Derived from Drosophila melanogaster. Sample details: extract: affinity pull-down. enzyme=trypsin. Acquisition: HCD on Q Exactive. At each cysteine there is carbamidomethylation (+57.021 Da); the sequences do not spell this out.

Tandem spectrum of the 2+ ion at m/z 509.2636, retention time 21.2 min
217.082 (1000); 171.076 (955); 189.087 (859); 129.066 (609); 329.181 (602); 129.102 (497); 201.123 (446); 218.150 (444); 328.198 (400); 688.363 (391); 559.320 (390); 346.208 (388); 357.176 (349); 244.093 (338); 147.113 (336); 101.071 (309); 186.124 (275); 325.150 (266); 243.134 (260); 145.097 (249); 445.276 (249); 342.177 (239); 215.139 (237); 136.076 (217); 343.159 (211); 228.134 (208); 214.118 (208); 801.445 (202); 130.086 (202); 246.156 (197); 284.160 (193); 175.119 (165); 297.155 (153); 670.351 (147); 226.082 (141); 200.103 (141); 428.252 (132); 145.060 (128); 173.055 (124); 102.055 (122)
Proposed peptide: TDLENVQAK - very high, 99%
Theoretical neutral mass: 1016.5138 Da | Error: -1.2 ppm | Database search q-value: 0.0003 | Precursor neutral mass: 1016.513 Da | Order not shown by the fragments: T1-D2
Ions assigned:
* 147.11 = y1
* 218.15 = y2
* 346.21 = y3
* 445.28 = y4
* 559.32 = y5
* 688.36 = y6
* 801.45 = y7
* 217.08 = b2
* 129.10 = y1-18
* 130.09 = y1-17
* 201.12 = y2-17
* 328.20 = y3-18
* 329.18 = y3-17
* 428.25 = y4-17
* 670.35 = y6-18
* 189.09 = a2
* 186.12 = int(NV-28)
* 200.10 = int(QA)
* 214.12 = int(NV)
* 215.14 = int(LE-28)
* 226.08 = int(EN-18)
* 228.13 = int(VQ)
* 243.13 = int(LE)
* 244.09 = int(EN)
* 325.15 = int(ENV-18)
* 342.18 = int(NVQ)
* 343.16 = int(ENV)
* 357.18 = int(LEN)
* 101.07 = immonium Q
* 102.06 = immonium E